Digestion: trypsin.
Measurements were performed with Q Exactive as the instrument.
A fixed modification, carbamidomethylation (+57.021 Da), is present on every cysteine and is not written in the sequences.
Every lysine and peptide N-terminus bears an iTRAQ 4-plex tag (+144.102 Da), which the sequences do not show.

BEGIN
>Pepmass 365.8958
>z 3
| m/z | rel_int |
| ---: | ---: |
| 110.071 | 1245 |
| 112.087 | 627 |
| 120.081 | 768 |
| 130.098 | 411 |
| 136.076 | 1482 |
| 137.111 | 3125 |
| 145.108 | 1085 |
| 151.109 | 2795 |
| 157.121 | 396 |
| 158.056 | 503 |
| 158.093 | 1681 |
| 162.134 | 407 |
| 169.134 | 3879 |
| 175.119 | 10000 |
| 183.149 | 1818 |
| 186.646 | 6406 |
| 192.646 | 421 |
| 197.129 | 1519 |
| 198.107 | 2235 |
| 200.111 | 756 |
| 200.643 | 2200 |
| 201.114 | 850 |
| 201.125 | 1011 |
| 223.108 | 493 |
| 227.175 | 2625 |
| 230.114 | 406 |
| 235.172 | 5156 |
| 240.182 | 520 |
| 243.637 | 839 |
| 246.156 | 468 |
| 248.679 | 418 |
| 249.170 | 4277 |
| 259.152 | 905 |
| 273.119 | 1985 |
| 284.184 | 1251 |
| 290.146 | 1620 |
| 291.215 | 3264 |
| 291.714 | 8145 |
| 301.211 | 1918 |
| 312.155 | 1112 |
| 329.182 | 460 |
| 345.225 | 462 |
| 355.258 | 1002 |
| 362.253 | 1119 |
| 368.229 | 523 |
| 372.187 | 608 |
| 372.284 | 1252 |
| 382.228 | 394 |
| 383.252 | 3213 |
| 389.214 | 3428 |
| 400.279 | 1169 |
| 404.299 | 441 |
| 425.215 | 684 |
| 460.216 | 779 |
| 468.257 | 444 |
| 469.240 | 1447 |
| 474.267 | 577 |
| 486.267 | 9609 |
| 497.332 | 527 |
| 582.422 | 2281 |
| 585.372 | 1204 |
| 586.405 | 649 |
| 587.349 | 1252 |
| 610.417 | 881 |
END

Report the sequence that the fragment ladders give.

Precursor record: m/z 365.8958 | charge 3+ | neutral mass 1094.666 Da.

Here is the y series, read from the C-terminus and starting from water plus a proton (19.018):
y1 175.119: +156.101 = R
y2 290.146: +115.027 = D
y3 389.214: +99.068 = V
y4 486.267: +97.053 = P
What is left from the last y ion to MH+: 609.41 = an unresolved gap

We read the b series from the N-terminus, starting from a proton (1.007):
b1 301.211: +300.204 = R with the terminal +144.10
b2 400.279: +99.068 = V
b3 497.332: +97.053 = P
b4 610.417: +113.085 = L/I

The matched peptide is RVPIPVDR, calculated mass 1094.668 Da. These steps cannot tell L from I.

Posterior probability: 99%
Assigned peaks: y1 175.119, y4 486.267, b3(2+) 249.170, int(VP-CO) 169.134, y3 389.214, b2-NH3 383.252, b1(2+) 151.109, a4 582.422, b2(2+) 200.643, y2-NH3 273.119, b1 301.211, y1-NH3 158.093, y2 290.146, int(VP) 197.129, y4-NH3 469.240, a2 372.284, b2 400.279, int(PVD) 312.155, intact tag 145.108, b4 610.417, y4(2+) 243.637, immonium R-NH3 112.087, y3-NH3 372.187, b3 497.332, y4-H2O 468.257